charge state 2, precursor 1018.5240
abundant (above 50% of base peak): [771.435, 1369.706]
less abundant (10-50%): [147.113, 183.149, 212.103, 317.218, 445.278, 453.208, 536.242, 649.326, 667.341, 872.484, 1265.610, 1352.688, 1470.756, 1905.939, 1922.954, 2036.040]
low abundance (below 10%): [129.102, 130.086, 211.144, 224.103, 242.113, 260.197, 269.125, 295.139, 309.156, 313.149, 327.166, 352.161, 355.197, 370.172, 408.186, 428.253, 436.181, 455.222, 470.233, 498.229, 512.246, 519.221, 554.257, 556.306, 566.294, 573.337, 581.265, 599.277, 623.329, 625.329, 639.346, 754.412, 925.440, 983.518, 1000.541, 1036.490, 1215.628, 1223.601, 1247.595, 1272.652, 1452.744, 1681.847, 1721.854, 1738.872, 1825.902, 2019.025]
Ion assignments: 147.113 (y1); 260.197 (y2); 317.218 (y3); 445.278 (y4); 573.337 (y5); 771.435 (y7); 872.484 (y8); 1000.541 (y9); 1215.628 (y11); 1272.652 (y12); 1369.706 (y13); 1470.756 (y14); 1681.847 (y16); 1738.872 (y17); 1825.902 (y18); 1922.954 (y19); 211.144 (b2); 355.197 (b4); 566.294 (b6); 667.341 (b7); 1265.610 (b13); 129.102 (y1-18); 130.086 (y1-17); 428.253 (y4-17); 556.306 (y5-17); 754.412 (y7-17); 983.518 (y9-17); 1352.688 (y13-17); 1452.744 (y14-18); 1721.854 (y17-17); 1905.939 (y19-17); 649.326 (b7-18); 1247.595 (b13-18); 183.149 (a2); 639.346 (a7); 2036.040 (prec); 212.103 (PN internal); 224.103 (PSG-18 internal); 242.113 (PSG internal); 269.125 (GPN internal); 295.139 (PNT-18 internal); 309.156 (QTP-18 internal); 313.149 (PNT internal); 327.166 (QTP internal); 370.172 (GPNT internal); 453.208 (PSGPN internal); 455.222 (QQTP internal); 498.229 (PGSQQ internal); 512.246 (PTQQG internal); 554.257 (PSGPNT internal); 599.277 (PGSQQT internal); 625.329 (PTQQGI internal)
What it could be: {"IPSGPNTPGSQQTPTQQGIK": "confident"}
Elemental formula: C86H142N26O31; Monoisotopic mass: 2035.0334 Da; Precursor error: +0.0 ppm; Explained intensity: 86%; Cleavages seen: 16 of 19; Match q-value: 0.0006; Measured neutral mass: 2035.033 Da; Order not fixed by the main ion series: P5-N6, S10-Q11, P14-T15

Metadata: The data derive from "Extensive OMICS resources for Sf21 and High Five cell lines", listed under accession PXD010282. Species listed for the study: Spodoptera frugiperda and Trichoplusia ni. Conditions of this sample: strain: Sf21; material: cells; extract: tryptic peptides, high pH reversed-phase prefractionated; method: MaxQuant Andromeda peak list, HCD FTMS. The proteins were cleaved with trypsin. Note that fragments of known charge are reported as if singly charged.